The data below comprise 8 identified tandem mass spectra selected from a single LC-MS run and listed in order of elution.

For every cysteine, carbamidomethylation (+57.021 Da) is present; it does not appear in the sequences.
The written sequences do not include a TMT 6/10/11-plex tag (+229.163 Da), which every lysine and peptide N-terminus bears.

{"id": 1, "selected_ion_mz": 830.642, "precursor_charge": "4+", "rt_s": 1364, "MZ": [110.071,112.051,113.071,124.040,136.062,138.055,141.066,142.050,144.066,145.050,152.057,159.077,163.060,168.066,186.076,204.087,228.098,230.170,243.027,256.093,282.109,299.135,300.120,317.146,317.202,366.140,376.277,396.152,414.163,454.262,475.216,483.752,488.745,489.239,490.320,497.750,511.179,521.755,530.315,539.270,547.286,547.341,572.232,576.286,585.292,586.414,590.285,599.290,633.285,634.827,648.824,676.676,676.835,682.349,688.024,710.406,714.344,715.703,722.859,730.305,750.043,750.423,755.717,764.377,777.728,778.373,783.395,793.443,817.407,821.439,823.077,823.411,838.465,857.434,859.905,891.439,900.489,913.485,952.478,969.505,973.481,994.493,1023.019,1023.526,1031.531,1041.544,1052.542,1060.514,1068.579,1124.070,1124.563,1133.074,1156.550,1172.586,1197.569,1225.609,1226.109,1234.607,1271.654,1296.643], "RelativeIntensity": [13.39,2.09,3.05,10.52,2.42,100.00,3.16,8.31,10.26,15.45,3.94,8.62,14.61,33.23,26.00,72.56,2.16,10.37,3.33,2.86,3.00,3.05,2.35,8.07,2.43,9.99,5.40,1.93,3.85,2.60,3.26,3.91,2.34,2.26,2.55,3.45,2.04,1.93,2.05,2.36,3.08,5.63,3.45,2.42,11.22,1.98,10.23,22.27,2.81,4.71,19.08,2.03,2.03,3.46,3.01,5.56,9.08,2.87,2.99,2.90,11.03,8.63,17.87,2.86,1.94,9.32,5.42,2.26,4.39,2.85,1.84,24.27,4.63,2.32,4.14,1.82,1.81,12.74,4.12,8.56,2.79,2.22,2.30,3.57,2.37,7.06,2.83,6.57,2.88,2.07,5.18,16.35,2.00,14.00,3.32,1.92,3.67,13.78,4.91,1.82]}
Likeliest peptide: SHTNTSHVMQYGNK with an N-glycan of about 1257 Da, composition not settled
ID confidence: 90%
Precursor neutral mass: 3318.539 Da
Explained peaks: 110.07 = H immonium | 138.06 = oxonium HexNAc fragment | 144.07 = oxonium HexNAc fragment | 168.07 = oxonium HexNAc-2H2O | 186.08 = oxonium HexNAc-H2O | 204.09 = oxonium HexNAc | 230.17 = intact tag | 299.14 = int(TNT-H2O) | 317.15 = int(TNT) | 317.20 = b1 | 366.14 = oxonium HexHexNAc | 376.28 = y1 | 454.26 = b2 | 488.75 = b7-H2O 2+ | 489.24 = b7-NH3 2+ | 490.32 = y2 | 497.75 = b7 2+ | 530.32 = y3-NH3 | 547.29 = b8 2+ | 547.34 = y3 | 676.84 = b10 2+ | 688.02 = Y0 3+ | 710.41 = y4 | 755.72 = Y1 3+ | 821.44 = y5-NH3 | 823.41 = Y2 3+ | 838.47 = y5 | 857.43 = b6 | 952.48 = y6-NH3 | 969.51 = y6 | 994.49 = b7 | 1031.53 = Y0 2+ | 1068.58 = y7 | 1133.07 = Y1 2+ | 1234.61 = Y2 2+

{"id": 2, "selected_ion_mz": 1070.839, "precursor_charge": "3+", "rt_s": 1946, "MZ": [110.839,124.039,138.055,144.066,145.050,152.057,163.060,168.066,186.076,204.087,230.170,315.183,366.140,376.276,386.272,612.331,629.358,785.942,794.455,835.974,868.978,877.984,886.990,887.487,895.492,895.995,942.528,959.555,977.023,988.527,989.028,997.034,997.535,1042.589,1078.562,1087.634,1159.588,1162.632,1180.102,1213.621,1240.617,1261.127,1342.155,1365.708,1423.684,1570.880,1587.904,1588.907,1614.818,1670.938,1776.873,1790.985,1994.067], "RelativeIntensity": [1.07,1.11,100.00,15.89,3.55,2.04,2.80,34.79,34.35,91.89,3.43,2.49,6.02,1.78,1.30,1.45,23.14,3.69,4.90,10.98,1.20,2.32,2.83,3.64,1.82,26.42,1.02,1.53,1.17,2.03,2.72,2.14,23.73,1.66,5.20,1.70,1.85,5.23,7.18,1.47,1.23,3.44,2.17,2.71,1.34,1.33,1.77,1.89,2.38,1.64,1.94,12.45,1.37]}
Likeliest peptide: RQDPVSWN[Glycan:HexNAc4Hex5]K
ID confidence: 90%
Modifications: an N-glycan of composition HexNAc4Hex5 on N8
Elemental formula: C127[13C]8H218N22[15N]2O64
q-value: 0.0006
From protein: Sucrase-isomaltase, intestinal (Mgam, A0A571BF69)
Precursor neutral mass: 3209.495 Da
Explained peaks: 138.06 = oxonium HexNAc fragment | 144.07 = oxonium HexNAc fragment | 168.07 = oxonium HexNAc-2H2O | 186.08 = oxonium HexNAc-H2O | 204.09 = oxonium HexNAc | 230.17 = intact tag | 315.18 = b3 2+ | 366.14 = oxonium HexHexNAc | 376.28 = y1 | 386.27 = b1 | 612.33 = b3-NH3 | 629.36 = b3 | 794.46 = Y0 2+ | 895.49 = b6-NH3 | 896.00 = Y1 2+ | 942.53 = y6-NH3 | 959.56 = y6 | 997.54 = Y2 2+ | 1078.56 = Y3 2+ | 1159.59 = Y4 2+ | 1240.62 = Y5 2+ | 1587.90 = Y0 | 1588.91 = Y0 isotope | 1790.99 = Y1 | 1994.07 = Y2

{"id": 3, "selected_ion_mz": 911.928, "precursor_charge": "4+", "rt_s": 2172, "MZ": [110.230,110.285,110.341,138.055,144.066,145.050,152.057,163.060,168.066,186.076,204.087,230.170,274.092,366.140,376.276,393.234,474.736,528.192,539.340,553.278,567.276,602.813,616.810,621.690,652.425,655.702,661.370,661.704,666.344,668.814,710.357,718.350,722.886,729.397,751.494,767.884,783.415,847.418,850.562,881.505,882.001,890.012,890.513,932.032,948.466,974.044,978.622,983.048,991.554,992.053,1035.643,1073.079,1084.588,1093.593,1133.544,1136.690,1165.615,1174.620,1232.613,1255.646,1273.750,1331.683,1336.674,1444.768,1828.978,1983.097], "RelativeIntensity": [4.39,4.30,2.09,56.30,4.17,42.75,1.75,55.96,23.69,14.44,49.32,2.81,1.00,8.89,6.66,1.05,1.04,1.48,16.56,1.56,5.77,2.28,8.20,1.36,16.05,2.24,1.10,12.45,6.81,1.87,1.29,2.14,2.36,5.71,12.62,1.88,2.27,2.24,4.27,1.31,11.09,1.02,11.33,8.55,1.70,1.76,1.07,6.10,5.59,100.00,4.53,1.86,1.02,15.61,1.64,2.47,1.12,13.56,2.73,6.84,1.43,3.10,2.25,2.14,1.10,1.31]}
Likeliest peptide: YNHTGQVVIYK carrying about 1865 Da of N-glycan of unsettled composition
ID confidence: 90%
Precursor neutral mass: 3643.683 Da
Explained peaks: 138.06 = oxonium HexNAc fragment | 144.07 = oxonium HexNAc fragment | 168.07 = oxonium HexNAc-2H2O | 186.08 = oxonium HexNAc-H2O | 204.09 = oxonium HexNAc | 230.17 = intact tag | 366.14 = oxonium HexHexNAc | 376.28 = y1 | 393.23 = b1 | 528.19 = oxonium Hex2HexNAc | 539.34 = y2 | 652.43 = y3 | 661.70 = Y1 3+ | 729.40 = Y2 3+ | 751.49 = y4 | 783.42 = Y3 3+ | 850.56 = y5 | 890.51 = Y0 2+ | 978.62 = y6 | 992.05 = Y1 2+ | 1035.64 = y7 | 1093.59 = Y2 2+ | 1136.69 = y8 | 1174.62 = Y3 2+ | 1255.65 = Y4 2+ | 1273.75 = y9 | 1336.67 = Y5 2+ | 1983.10 = Y1

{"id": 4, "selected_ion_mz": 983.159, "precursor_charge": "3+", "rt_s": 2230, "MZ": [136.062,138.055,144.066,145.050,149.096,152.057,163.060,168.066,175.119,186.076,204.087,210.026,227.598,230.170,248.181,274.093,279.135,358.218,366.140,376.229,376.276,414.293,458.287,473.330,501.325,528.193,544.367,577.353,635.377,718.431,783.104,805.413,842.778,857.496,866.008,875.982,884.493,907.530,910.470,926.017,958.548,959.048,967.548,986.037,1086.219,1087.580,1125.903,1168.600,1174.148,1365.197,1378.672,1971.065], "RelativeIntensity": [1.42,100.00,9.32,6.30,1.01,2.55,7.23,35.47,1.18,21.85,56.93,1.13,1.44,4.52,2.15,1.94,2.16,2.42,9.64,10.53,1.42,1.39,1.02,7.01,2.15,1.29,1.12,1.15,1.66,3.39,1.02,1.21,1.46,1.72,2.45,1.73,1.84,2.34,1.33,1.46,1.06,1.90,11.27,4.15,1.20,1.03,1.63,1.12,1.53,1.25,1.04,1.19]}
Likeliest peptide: ALSPNSTISSAPK plus an N-glycan near 1216 Da; its composition is open
ID confidence: 90%
Precursor neutral mass: 2946.455 Da
Explained peaks: 138.06 = oxonium HexNAc fragment | 144.07 = oxonium HexNAc fragment | 168.07 = oxonium HexNAc-2H2O | 186.08 = oxonium HexNAc-H2O | 204.09 = oxonium HexNAc | 230.17 = intact tag | 366.14 = oxonium HexHexNAc | 376.28 = y1 | 414.29 = b2 | 473.33 = y2 | 501.33 = b3 | 528.19 = oxonium Hex2HexNAc | 544.37 = y3 | 718.43 = y5 | 866.01 = Y0 2+ | 967.55 = Y1 2+

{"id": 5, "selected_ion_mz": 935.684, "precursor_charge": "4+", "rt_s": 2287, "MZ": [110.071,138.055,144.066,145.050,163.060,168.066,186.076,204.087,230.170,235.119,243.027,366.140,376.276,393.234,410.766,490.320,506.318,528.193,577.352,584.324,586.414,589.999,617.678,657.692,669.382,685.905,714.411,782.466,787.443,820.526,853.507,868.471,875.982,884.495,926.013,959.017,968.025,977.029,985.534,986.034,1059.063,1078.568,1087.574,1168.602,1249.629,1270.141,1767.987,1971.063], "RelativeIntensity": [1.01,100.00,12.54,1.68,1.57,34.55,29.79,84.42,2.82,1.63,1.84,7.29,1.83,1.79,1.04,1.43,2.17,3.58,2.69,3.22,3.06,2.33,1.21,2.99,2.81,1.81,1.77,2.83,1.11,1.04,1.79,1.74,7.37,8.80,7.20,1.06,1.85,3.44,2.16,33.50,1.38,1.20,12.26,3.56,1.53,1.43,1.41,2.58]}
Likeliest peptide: YLYLASN[Glycan:HexNAc5Hex5Fuc1]HSNK
ID confidence: 90%
Modifications: an N-glycan of composition HexNAc5Hex5Fuc1 on N7
Elemental formula: C151[13C]8H253N23[15N]2O76
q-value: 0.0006
From protein: Amine oxidase [copper-containing] 3 (Aoc3, O70423)
Precursor neutral mass: 3738.707 Da
Explained peaks: 110.07 = H immonium | 138.06 = oxonium HexNAc fragment | 144.07 = oxonium HexNAc fragment | 168.07 = oxonium HexNAc-2H2O | 186.08 = oxonium HexNAc-H2O | 204.09 = oxonium HexNAc | 230.17 = intact tag | 366.14 = oxonium HexHexNAc | 376.28 = y1 | 393.23 = b1 | 490.32 = y2 | 506.32 = b2 | 528.19 = oxonium Hex2HexNAc | 577.35 = y3 | 590.00 = Y0 3+ | 657.69 = Y1 3+ | 669.38 = b3 | 714.41 = y4 | 782.47 = b4 | 853.51 = b5 | 884.50 = Y0 2+ | 986.03 = Y1 2+ | 1059.06 = Y1+Fuc 2+ | 1087.57 = Y2 2+ | 1168.60 = Y3 2+ | 1249.63 = Y4 2+ | 1767.99 = Y0 | 1971.06 = Y1

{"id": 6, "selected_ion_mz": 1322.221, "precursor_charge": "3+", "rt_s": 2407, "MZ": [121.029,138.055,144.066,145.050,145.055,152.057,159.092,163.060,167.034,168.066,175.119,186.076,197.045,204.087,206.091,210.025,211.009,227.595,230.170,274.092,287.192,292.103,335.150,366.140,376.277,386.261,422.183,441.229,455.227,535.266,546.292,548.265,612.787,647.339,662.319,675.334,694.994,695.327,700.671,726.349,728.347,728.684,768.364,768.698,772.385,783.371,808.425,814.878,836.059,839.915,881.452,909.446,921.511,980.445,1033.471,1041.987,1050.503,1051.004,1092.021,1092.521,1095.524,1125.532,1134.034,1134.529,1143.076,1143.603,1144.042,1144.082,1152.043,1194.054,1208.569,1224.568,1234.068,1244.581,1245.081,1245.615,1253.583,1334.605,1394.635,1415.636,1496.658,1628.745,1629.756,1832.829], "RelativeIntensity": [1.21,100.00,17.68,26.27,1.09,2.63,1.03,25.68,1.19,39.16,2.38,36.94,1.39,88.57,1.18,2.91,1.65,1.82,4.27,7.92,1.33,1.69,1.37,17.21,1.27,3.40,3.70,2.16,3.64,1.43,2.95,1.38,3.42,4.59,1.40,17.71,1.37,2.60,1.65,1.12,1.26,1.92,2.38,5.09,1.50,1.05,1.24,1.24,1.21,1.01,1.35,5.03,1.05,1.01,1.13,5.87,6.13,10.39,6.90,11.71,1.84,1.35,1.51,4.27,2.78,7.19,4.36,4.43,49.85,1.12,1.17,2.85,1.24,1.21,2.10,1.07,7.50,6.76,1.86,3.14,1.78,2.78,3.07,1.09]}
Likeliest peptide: GVCEPHWEVQNISCR with an N-glycan of about 1865 Da, composition not settled
ID confidence: 90%
Precursor neutral mass: 3963.641 Da
Explained peaks: 138.06 = oxonium HexNAc fragment | 144.07 = oxonium HexNAc fragment | 159.09 = W immonium | 168.07 = oxonium HexNAc-2H2O | 175.12 = y1 | 186.08 = oxonium HexNAc-H2O | 204.09 = oxonium HexNAc | 230.17 = intact tag | 287.19 = b1 | 335.15 = y2 | 366.14 = oxonium HexHexNAc | 386.26 = b2 | 422.18 = y3 | 455.23 = b6 2+ | 535.27 = y4 | 546.29 = b3 | 548.27 = b7 2+ | 612.79 = b8 2+ | 647.34 = a4 | 662.32 = b9 2+ | 675.33 = b4 | 700.67 = Y0 3+ | 726.35 = b10 2+ | 768.36 = Y1 3+ | 768.70 = Y1 3+ isotope | 772.39 = b5 | 783.37 = b11 2+ | 836.06 = Y2 3+ | 839.92 = b12 2+ | 881.45 = a6 | 909.45 = b6 | 1050.50 = Y0 2+ | 1051.00 = Y0 2+ isotope | 1095.52 = b7 | 1152.04 = Y1 2+ | 1224.57 = b8 | 1253.58 = Y2 2+ | 1334.61 = Y3 2+ | 1415.64 = Y4 2+ | 1496.66 = Y5 2+

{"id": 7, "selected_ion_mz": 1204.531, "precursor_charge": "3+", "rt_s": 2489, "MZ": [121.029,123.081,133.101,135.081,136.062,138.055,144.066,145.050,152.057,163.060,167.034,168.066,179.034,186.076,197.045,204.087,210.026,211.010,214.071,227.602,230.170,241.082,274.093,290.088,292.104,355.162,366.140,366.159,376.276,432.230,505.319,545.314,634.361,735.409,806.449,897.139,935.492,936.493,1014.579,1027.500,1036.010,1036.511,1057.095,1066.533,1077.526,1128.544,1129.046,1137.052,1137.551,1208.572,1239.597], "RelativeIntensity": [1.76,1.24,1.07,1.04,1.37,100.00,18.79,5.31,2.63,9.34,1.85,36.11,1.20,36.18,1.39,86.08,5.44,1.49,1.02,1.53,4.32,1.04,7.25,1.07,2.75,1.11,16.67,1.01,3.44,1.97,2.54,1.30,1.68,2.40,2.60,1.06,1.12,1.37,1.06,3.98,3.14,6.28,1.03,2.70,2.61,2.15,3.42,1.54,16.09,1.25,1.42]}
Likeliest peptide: SDINCSVMEATEEK carrying about 1541 Da of N-glycan of unsettled composition
ID confidence: 90%
Precursor neutral mass: 3610.571 Da
Explained peaks: 138.06 = oxonium HexNAc fragment | 144.07 = oxonium HexNAc fragment | 168.07 = oxonium HexNAc-2H2O | 186.08 = oxonium HexNAc-H2O | 204.09 = oxonium HexNAc | 230.17 = intact tag | 366.14 = oxonium HexHexNAc | 376.28 = y1 | 432.23 = b2 | 505.32 = y2 | 545.31 = b3 | 634.36 = y3 | 735.41 = y4 | 806.45 = y5 | 935.49 = y6 | 1036.01 = Y0 2+ | 1036.51 = Y0 2+ isotope | 1066.53 = y7 | 1137.55 = Y1 2+

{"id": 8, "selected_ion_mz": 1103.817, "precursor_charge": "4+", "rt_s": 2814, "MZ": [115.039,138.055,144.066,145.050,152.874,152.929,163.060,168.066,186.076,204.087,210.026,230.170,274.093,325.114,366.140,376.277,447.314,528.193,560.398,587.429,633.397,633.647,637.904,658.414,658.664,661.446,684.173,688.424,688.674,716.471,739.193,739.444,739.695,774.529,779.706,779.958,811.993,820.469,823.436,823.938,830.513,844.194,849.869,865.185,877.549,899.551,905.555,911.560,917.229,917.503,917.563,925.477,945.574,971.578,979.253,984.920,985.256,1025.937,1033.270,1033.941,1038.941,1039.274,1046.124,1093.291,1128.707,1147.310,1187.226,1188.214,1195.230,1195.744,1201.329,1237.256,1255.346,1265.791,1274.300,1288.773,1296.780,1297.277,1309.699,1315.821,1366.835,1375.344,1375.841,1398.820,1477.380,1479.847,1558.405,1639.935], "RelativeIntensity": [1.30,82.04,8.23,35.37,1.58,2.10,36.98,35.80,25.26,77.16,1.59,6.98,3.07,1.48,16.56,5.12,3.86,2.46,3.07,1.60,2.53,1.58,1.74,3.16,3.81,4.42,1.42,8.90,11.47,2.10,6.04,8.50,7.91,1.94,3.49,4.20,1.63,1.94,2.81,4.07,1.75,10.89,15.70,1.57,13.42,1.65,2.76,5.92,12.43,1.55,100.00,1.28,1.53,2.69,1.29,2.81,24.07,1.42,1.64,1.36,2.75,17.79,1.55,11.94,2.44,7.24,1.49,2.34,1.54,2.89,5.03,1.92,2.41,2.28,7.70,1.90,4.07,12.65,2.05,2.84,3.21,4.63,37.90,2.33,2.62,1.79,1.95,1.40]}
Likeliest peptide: KELGLESSKN[Glycan:HexNAc2Hex9]LTLAK
ID confidence: 90%
Modifications: an N-glycan of composition HexNAc2Hex9 on N10
Elemental formula: C173[13C]16H323N25[15N]4O87
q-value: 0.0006
From protein: Diamine oxidase [copper-containing] (Aoc1, Q8JZQ5)
Precursor neutral mass: 4411.239 Da
Explained peaks: 138.06 = oxonium HexNAc fragment | 144.07 = oxonium HexNAc fragment | 168.07 = oxonium HexNAc-2H2O | 186.08 = oxonium HexNAc-H2O | 204.09 = oxonium HexNAc | 230.17 = intact tag | 366.14 = oxonium HexHexNAc | 376.28 = y1 | 447.31 = y2 | 528.19 = oxonium Hex2HexNAc | 560.40 = y3 | 587.43 = b1 | 661.45 = y4 | 688.42 = Y1 4+ | 688.67 = Y1 4+ isotope | 716.47 = b2 | 739.19 = Y2 4+ | 739.44 = Y2 4+ isotope | 739.70 = Y2 4+ 2nd isotope | 774.53 = y5 | 779.71 = Y3 4+ | 779.96 = Y3 4+ isotope | 830.51 = b9 2+ | 849.87 = Y0 3+ | 917.56 = Y1 3+ | 985.26 = Y2 3+ | 1039.27 = Y3 3+ | 1093.29 = Y4 3+ | 1128.71 = b6 | 1147.31 = Y5 3+ | 1274.30 = Y0 2+ | 1375.84 = Y1 2+ | 1477.38 = Y2 2+ | 1558.41 = Y3 2+

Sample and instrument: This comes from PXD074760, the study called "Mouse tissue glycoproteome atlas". The sample comes from Mus musculus. This study builds a tissue-resolved N-glycoproteome and proteome atlas of adult male and female C57BL/6N mice across 19 tissues to find sex-linked glycosylation differences. For each tissue, digests from five male and five female mice plus a pooled reference were TMT11plex-labelled, then analysed as HILIC-enriched glycopeptide and unenriched peptide fractions. Sample details: strain: C57BL/6N; material: small intestine; extract: glycopeptide enriched (ZIC-HILIC); sex: 5 male and 5 female mice plus pooled reference in one TMT set. Protease: trypsin. Recorded with HCD fragmentation (instrument: Orbitrap Exploris 240).